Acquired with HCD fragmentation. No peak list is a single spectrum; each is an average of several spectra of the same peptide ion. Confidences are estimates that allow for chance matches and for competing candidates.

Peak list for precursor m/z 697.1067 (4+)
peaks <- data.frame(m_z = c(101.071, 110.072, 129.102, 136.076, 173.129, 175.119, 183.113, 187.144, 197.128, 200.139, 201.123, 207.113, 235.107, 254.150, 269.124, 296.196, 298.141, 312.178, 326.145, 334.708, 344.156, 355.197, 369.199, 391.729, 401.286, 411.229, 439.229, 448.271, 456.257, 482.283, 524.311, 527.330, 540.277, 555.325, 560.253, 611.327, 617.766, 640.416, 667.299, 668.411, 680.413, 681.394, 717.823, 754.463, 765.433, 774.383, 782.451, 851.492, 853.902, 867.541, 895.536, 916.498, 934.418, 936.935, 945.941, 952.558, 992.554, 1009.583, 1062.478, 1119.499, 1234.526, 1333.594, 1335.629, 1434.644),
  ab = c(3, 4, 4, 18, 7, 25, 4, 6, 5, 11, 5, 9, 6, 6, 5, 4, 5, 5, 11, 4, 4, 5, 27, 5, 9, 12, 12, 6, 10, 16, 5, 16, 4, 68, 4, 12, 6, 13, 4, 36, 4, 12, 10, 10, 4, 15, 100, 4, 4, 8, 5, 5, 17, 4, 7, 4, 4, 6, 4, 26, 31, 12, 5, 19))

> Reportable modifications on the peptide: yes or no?
Reportable modification: yes; carbamidomethylation on C20.

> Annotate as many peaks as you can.
y1+ +R 175.119
y2+ +H 312.178
y3+ +G 369.199
y4+ +I 482.283
y5+ +E 611.327
y6+ +Y 774.383
y7+ +C[Carbamidomethyl] 934.418
y8+ +Q 1062.478
y9+ +G 1119.499
y9++ 560.253
y10+ +D 1234.526
y10++ 617.766
y11+ +V 1333.594
y11++ 667.299
y12+ +T 1434.644
y12++ 717.823
y18++ 945.941
b4+ 456.257
b5+ +V 555.325
b6+ +I 668.411
b6++ 334.708
b7+ +N 782.451
b7++ 391.729
b8+ +I 895.536
b8++ 448.271
b9+ +G 952.558
b10+ +G 1009.583
y18-H2O++ 936.935
b2-NH3+ 269.124
b4-NH3+ 439.229
b10-NH3+ 992.554
a5+ 527.330
a6+ 640.416
a7+ 754.463
a8+ 867.541
int. TV-CO 173.129
int. TV-H2O 183.113
int. TV 201.123
imm. Q 101.071
imm. H 110.072
imm. Y 136.076

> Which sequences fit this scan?
RELGVINIGGAGTITVDGQC[Carbamidomethyl]YEIGHR [firm, 99%]

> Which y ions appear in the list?
y1, y2, y3, y4, y5, y6, y7, y8, y9, y10, y11, y12 and y18.

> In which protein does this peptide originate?
4-deoxy-L-threo-5-hexosulose-uronate ketol-isomerase (kduI, Q46938), residues 76 to 101.

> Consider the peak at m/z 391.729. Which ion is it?
The ion at m/z 391.729 is b7++, corresponding to the first 7 residues (RELGVIN), charge 2+.